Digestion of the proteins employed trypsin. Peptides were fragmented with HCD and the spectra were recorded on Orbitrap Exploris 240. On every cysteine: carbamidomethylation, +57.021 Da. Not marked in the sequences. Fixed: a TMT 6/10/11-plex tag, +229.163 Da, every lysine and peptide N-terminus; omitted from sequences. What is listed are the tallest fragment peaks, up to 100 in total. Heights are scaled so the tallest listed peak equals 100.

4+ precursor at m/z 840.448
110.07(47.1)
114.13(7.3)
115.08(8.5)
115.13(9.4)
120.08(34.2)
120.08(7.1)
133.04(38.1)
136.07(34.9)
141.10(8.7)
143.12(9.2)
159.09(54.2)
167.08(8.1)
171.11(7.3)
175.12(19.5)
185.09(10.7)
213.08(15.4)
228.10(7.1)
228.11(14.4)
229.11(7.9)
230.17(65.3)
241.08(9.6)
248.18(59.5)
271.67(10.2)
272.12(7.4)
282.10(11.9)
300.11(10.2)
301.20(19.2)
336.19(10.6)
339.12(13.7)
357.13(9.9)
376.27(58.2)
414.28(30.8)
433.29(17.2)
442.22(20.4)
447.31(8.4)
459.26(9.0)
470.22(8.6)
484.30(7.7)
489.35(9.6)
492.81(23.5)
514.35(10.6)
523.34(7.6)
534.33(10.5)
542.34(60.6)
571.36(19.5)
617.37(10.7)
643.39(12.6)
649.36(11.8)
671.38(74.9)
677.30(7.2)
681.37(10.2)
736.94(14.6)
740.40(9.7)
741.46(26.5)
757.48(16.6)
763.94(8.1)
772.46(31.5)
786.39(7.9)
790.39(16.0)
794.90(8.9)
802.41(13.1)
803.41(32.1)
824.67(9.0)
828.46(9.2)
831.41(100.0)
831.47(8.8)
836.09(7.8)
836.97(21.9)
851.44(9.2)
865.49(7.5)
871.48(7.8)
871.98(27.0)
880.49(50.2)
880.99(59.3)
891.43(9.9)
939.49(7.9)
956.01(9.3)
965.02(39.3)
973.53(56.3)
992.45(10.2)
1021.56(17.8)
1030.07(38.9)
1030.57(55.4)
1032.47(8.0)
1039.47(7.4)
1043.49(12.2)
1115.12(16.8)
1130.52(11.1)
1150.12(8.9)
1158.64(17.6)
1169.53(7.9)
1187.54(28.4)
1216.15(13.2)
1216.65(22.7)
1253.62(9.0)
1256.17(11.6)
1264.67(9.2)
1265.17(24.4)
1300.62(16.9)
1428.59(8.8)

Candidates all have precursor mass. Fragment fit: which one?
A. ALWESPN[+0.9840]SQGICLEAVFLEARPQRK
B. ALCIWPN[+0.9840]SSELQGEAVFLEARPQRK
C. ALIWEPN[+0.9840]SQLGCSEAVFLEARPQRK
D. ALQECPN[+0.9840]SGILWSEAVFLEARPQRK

Answer: D
Matched b and y ions: 11 for A, 9 for B, 9 for C and 23 for D.

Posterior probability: 99%
Fragment ions: 120.08 immonium F, 133.04 immonium C(cam), 143.12 int(GI-CO), 159.09 immonium W, 171.11 int(GI), 185.09 int(PN[+0.9840]-CO), 213.08 int(PN[+0.9840]), 230.17 tag ion, 282.10 int(PN[+0.9840]S-H2O), 300.11 int(PN[+0.9840]S), 301.20 b1+, 357.13 int(PN[+0.9840]SG), 376.27 y1+, 414.28 b2+, 470.22 int(PN[+0.9840]SGI), 484.30 y6-NH3++, 492.81 y6++, 514.35 a3+, 542.34 b3+, 643.39 a4+, 649.36 y14+++, 671.38 b4+, 736.94 y10++, 757.48 y4+, 763.94 y11-NH3++, 772.46 y11++, 803.41 a5+, 828.46 y12-NH3++, 831.41 b5+, 836.97 y12++, 871.48 y13-H2O++, 871.98 y13-NH3++, 880.49 y13++, 880.99 y13++ isotope, 965.02 y14-NH3++, 973.53 y14++, 1021.56 y15-NH3++, 1030.07 y15++, 1030.57 y15++ isotope, 1043.49 b7+, 1115.12 y17++, 1130.52 b8+, 1150.12 y18-NH3++, 1158.64 y18++, 1169.53 b9-H2O+, 1187.54 b9+, 1216.15 y19++, 1216.65 y19++ isotope, 1264.67 y20++, 1265.17 y20++ isotope, 1300.62 b10+